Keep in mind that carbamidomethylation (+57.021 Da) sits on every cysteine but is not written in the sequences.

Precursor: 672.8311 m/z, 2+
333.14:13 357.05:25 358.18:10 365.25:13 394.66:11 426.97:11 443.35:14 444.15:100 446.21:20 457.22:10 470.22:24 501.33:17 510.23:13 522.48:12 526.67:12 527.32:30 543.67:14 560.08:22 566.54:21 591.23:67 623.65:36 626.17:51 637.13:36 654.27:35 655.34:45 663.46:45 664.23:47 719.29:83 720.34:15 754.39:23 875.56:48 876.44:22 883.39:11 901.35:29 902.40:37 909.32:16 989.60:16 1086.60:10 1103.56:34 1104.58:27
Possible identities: {"[+26.0157]-SQDLGVQFPGDR": "85%"}
Modifications: an acetaldehyde adduct on the N-terminus
Explained intensity: 57%
Backbone bonds with an ion: 7 of 11
Order not shown by the fragments: S1-Q2, P9-R12
Ion assignments: b3 = 357.05 | y4 = 444.15 | b4 = 470.22 | b5-NH3 = 510.23 | b5 = 527.32 | y5 = 591.23 | b6 = 626.17 | prec-H2O++ = 663.46 | y6 = 719.29 | y6 13C = 720.34 | b7 = 754.39 | y8 = 875.56 | y8 13C = 876.44 | b8-H2O = 883.39 | b8 = 901.35 | y10 = 1103.56 | y10 13C = 1104.58

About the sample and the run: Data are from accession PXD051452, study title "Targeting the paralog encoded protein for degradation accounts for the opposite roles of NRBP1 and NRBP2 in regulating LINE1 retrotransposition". Source species: Homo sapiens. Sample details: strain: MCF-7; material: cells; extract: immunoprecipitate, in-gel trypsin digest. The enzyme used for digestion was trypsin. Fragment masses are of low resolution, good to about 0.5 m/z.